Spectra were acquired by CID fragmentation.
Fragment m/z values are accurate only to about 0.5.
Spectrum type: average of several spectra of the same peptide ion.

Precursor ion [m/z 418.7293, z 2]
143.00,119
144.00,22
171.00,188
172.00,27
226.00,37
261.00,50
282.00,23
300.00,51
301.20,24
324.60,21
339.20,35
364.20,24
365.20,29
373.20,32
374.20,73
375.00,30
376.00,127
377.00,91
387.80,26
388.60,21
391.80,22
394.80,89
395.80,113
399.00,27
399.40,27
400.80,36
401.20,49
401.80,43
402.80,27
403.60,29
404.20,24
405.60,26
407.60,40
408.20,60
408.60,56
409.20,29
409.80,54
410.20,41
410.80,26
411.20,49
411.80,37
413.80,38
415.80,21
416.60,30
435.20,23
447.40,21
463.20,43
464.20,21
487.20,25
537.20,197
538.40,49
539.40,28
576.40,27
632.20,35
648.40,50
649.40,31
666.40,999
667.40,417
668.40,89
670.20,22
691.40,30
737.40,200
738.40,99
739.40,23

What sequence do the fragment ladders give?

The precursor at m/z 418.7293, charge 2+, has a neutral mass of 835.444 Da.

Start at 19.018 (water plus a proton) and follow the y series from the C-terminus:
y2 261.00: +241.98 = tentatively E + L/I, or K/Q + N, order unknown
y3 374.20: +113.20 = L/I
y4 537.20: +163.00 = Y
y5 666.40: +129.20 = E
y6 737.40: +71.00 = A
MH+ - last y ion: 99.05 = V

Series: b; read from: N-terminus; start: a proton (1.007):
b2 171.00: +169.99 = tentatively A + V, or G + L/I, order unknown
b3 300.00: +129.00 = E
b4 463.20: +163.20 = Y
The gap from the last b ion to the whole peptide (MH+, less water) is 355.24, which corresponds to residues left unassigned

That gives VAEYL<241.98>; these steps do not settle the rest. Read L as L or I.

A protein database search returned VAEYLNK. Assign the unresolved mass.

NK weighs 242.138, for the gap of 241.98.
Whole peptide: calculated 835.444 Da, measured 835.444.

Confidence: 99%
Peak identities:
143.00 a2
171.00 b2
261.00 y2
282.00 b3-H2O
300.00 b3
374.20 y3
463.20 b4
537.20 y4
666.40 y5
667.40 y5 isotope
737.40 y6
738.40 y6 isotope